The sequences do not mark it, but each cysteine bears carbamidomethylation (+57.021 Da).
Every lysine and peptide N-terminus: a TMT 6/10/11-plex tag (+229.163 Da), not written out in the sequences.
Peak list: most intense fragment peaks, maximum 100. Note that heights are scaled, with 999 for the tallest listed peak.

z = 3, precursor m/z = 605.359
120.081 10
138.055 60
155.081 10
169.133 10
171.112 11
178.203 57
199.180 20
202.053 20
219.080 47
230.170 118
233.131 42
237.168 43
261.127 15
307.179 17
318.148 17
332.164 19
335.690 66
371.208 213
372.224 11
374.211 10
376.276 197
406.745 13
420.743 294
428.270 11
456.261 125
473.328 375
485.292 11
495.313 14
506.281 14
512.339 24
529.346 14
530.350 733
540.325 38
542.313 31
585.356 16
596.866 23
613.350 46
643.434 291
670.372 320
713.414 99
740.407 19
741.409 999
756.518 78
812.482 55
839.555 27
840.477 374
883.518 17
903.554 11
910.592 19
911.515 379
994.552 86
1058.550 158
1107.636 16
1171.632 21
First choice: PTGGAGAVAM[Oxidation]LIGPK (almost certain, 99%)
PTMs: oxidation on M10; Intensity explained: 82%; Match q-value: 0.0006; Measured neutral mass: 1813.055 Da; Order taken from the database: P1-T2
Annotation: int GP 155.081, int AV 171.112, int AM[Oxidation] 219.080, intact tag 230.170, int M[Oxidation]L-CO 233.131, y2++ 237.168, int M[Oxidation]L 261.127, int VAM[Oxidation] 318.148, int AM[Oxidation]L 332.164, int M[Oxidation]LI 374.211, y1 376.276, b2 428.270, y2 473.328, b3 485.292, y3-H2O 512.339, y3 530.350, b4 542.313, a5 585.356, b5 613.350, y4 643.434, b6 670.372, a7 713.414, b7 741.409, y5 756.518, a8 812.482, y6-CH4SO 839.555, b8 840.477, a9 883.518, y6 903.554, y7-CH4SO 910.592, b9 911.515, b10-CH4SO 994.552, b10 1058.550, b11-CH4SO 1107.636, b11 1171.632

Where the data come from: The biological source of the sample is Mus musculus. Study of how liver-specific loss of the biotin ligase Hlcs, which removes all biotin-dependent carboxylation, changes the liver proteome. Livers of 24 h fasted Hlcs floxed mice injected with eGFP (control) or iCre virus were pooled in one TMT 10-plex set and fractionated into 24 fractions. Conditions of this sample: run type: fraction series; material: liver; genotype: Hlcs floxed; time: 24 h fasted; tmt mix: eGFP-injected control and iCre-injected Hlcs liver knockout; fraction: 11. Protein digestion was performed with trypsin. Acquired on Orbitrap Fusion Lumos with HCD.